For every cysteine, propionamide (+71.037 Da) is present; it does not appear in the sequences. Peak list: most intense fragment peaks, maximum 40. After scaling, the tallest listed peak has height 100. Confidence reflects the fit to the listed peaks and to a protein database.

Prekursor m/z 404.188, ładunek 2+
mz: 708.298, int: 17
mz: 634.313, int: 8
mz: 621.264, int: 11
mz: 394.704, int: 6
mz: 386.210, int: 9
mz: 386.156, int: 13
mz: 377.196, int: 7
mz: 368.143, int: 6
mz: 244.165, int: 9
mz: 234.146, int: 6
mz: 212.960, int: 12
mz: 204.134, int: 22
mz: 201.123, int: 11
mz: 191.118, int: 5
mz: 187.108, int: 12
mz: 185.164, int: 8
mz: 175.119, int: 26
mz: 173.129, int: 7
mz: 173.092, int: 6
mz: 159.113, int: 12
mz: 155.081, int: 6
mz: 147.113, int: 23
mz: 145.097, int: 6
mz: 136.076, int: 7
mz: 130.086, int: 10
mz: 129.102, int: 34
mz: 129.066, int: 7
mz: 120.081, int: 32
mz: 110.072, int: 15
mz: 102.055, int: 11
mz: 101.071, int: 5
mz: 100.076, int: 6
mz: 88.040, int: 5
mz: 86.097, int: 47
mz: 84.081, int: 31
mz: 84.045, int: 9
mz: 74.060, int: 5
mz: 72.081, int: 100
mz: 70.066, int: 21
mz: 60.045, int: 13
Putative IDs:
* VSDEAMR (confidence 0.90)
Theoretical neutral mass: 806.3593 Da; Intensity explained: 37%; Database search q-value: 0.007; Protein: Protein phosphatase 1B (PPM1B, O62830); Position in protein: 301-307; Species: Bos taurus; Order taken from the database: D3-E4, A5-M6
Labelled peaks: imm. V 72.08, y1 175.12, y6 708.30, imm. S 60.05, a2 159.11, b2 187.11, imm. E 102.06, y5 621.26, imm. E-18 84.05, y3 377.20, imm. D 88.04

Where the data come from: Species sampled: Bos taurus. Sample conditions: strain: German Holstein; material: kidney cortex and medulla; medium: total mixed ration, 15% crude protein. The protease here was trypsin. Acquisition was done on Q Exactive HF.